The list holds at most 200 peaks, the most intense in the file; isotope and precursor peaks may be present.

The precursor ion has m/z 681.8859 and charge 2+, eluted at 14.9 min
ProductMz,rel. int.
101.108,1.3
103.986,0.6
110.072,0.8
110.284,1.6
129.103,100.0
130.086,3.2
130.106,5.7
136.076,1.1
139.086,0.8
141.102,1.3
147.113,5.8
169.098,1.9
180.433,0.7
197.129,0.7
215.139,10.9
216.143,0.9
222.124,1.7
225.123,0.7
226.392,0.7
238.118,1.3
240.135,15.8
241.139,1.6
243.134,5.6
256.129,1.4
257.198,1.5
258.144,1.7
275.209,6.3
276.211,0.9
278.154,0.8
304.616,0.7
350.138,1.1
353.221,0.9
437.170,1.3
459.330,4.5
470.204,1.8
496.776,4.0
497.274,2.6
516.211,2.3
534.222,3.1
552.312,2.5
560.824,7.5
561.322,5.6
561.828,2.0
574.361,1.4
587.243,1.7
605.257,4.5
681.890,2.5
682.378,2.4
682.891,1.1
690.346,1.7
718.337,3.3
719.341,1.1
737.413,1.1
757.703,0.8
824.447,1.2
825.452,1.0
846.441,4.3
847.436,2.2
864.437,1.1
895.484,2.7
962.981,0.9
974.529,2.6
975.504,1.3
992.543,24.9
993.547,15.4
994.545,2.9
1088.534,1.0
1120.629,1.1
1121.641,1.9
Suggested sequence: LEKPASYDAIKK
Certainty: confident
Other candidates: none found
Modified residues: none | Chemical formula: C62H103N15O19 | Intensity explained: 80% | Cleavages seen: 9 of 11 | Measured neutral mass: 1361.757 Da | Order not shown by the fragments: L1-E2, A9-I10
Ion assignments:
101.108  immonium K
129.103  y1-H2O
130.086  y1-NH3
130.106  y1-H2O isotope
136.076  immonium Y
147.113  y1
215.139  a2
216.143  a2 isotope
225.123  b2-H2O
238.118  PAS-H2O internal
243.134  b2
256.129  PAS internal
257.198  y2-H2O
275.209  y2
276.211  y2 isotope
350.138  YDA internal
353.221  b3-H2O
437.170  ASYD internal
459.330  y4
496.776  y9++
497.274  y9++ isotope
534.222  PASYD internal
552.312  y10-NH3++
560.824  y10++
561.322  y10++ isotope
561.828  y10++ 2nd isotope
574.361  y5
605.257  PASYDA internal
681.890  p++
737.413  y6
824.447  y7
825.452  y7 isotope
895.484  y8
974.529  y9-H2O
992.543  y9
993.547  y9 isotope
994.545  y9 2nd isotope
1120.629  y10

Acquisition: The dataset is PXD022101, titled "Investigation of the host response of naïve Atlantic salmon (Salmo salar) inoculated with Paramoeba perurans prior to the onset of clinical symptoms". Sample organism: Salmo salar. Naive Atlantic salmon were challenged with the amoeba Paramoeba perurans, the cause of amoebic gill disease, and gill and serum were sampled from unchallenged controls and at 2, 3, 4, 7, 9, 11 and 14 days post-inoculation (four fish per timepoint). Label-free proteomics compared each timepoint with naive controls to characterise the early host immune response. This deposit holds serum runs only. Experimental condition: material: blood serum. Protein digestion was performed with trypsin. MS/MS on Q Exactive, fragmentation by HCD.